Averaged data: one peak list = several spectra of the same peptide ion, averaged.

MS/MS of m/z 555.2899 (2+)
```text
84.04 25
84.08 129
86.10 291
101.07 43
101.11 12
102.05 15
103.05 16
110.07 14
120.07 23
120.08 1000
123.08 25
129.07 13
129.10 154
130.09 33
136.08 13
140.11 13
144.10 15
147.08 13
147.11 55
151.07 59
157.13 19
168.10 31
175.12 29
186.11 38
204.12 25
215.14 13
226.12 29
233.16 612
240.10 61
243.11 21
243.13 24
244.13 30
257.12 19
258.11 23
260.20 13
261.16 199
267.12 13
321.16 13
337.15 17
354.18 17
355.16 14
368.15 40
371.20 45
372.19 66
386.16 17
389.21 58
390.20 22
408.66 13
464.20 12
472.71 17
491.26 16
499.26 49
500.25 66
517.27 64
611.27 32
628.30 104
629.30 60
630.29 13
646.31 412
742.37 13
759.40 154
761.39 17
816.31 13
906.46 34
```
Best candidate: AGEQINNHVK
ID confidence: favoured, 80%
Marked peaks: 84.04 immonium E-H2O; 84.08 immonium K-NH3; 86.10 immonium L/I; 101.07 a2; 101.11 immonium K; 102.05 immonium E; 110.07 immonium H; 129.07 b2; 129.10 y1-H2O; 130.09 y1-NH3; 147.11 y1; 240.10 b3-H2O; 258.11 b3; 368.15 b4-H2O; 386.16 b4; 491.26 y8++

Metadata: Species of origin: Mus musculus. Fragmentation mode: HCD.